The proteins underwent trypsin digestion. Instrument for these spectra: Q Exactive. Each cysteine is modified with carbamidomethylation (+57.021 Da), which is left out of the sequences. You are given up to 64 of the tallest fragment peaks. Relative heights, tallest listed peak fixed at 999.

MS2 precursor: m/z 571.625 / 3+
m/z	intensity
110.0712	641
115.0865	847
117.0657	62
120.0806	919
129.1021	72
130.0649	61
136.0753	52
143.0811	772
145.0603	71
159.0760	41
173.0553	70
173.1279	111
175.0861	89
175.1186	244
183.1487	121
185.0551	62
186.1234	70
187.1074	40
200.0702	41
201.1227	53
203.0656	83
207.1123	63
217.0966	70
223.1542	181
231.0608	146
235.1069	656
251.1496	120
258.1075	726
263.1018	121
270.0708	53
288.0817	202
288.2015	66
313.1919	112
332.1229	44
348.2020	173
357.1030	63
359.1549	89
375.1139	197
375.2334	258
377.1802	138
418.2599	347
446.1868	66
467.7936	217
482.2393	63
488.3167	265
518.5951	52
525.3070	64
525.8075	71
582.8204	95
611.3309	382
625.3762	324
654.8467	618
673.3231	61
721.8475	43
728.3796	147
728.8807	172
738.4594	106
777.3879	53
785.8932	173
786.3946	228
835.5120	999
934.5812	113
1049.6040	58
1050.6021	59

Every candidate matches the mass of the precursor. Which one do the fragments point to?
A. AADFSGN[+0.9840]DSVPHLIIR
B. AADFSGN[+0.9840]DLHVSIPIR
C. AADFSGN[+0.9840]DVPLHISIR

Best fit: C
Per candidate, the matched b and y ions number 13 for A, 13 for B and 20 for C.

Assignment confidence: very high, 99%
Peak assignments: y1 175.1186, y2 288.2015, y3 375.2334, y4 488.3167, y5 625.3762, y5²⁺ 313.1919, y6 738.4594, y7 835.5120, y7²⁺ 418.2599, y8 934.5812, y8²⁺ 467.7936, y9 1049.6040, y9²⁺ 525.3070, y10²⁺ 582.8204, y11²⁺ 611.3309, y12²⁺ 654.8467, y13²⁺ 728.3796, y14²⁺ 785.8932, b2 143.0811, b3 258.1075, y14-NH3²⁺ 777.3879, a2 115.0865, internal SG-CO 117.0657, internal SG 145.0603, internal GN[+0.9840] 173.0553, internal IS-CO 173.1279, internal IS 201.1227, internal N[+0.9840]D-CO 203.0656, internal FS-CO 207.1123, internal FS-H2O 217.0966, internal LH-CO 223.1542, internal N[+0.9840]D 231.0608, internal FS 235.1069, internal LH 251.1496, internal DF 263.1018, internal GN[+0.9840]D 288.0817, internal PLH 348.2020, internal SGN[+0.9840]D 375.1139, Imm-H 110.0712, Imm-F 120.0806, y9²⁺ M+1 525.8075, y13²⁺ M+1 728.8807, y14²⁺ M+1 786.3946, y9 M+1 1050.6021